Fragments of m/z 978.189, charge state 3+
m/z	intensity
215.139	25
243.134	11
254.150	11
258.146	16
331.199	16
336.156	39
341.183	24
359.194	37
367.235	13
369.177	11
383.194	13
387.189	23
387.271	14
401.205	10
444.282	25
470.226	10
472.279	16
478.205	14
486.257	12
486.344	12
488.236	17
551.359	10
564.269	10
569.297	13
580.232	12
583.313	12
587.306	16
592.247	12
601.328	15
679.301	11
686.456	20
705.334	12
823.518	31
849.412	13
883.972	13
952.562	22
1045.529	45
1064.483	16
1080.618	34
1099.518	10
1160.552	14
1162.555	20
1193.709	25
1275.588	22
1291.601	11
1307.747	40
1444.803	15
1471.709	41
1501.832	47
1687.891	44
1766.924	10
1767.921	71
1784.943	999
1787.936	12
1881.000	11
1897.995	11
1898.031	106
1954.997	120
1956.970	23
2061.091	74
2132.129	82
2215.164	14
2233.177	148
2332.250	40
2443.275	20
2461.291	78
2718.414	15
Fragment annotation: 387.271: y3 +LVR, 486.344: y4 +V, 686.456: y6 +SI, 823.518: y7 +H, 952.562: y8 +E, 1080.618: y9 +Q, 1193.709: y10 +L, 1307.747: y11 +N, 1444.803: y12 +H, 1501.832: y13 +G, 1687.891: y15 +GE, 1784.943: y16 +P, 1898.031: y17 +I, 2061.091: y18 +Y, 2132.129: y19 +A, 2233.177: y20 +T, 2332.250: y21 +V, 2461.291: y22 +E, 2718.414: y25 +SGI, 215.139: b2 +LT, 359.194: b4 +SG, 472.279: b5 +I, 1766.924: y16-18, 1767.921: y16-17, 883.972: y16-18(2+), 1881.000: y17-17, 2215.164: y20-18, 2443.275: y22-18, 341.183: b4-18, 583.313: b6-18, 331.199: a4, 444.282: a5, 243.134: int IE, 258.146: int SGI, 336.156: int TAY, 387.189: int SGIE, 401.205: int EVTA, 478.205: int PGEGH, 592.247: int PGEGHN
Peptide call: LTSGIEVTAYIPGEGHNLQEHSIVLVR [near certain]
Modifications: none; Molecular formula: C130H210N36O41; Calculated monoisotopic mass: 2931.5454 Da; Share of listed intensity explained: 81%; Cleavages seen: 20 of 26; Neutral mass: 2931.545 Da

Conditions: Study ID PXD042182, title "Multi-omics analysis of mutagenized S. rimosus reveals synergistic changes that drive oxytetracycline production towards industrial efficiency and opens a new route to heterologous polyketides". Species: Streptomyces rimosus subsp. rimosus. Experimental condition: material: cells. The digestion used trypsin. MS used: Q Exactive HF. Fragment peaks have been charge-reduced to 1+ wherever their charge could be determined.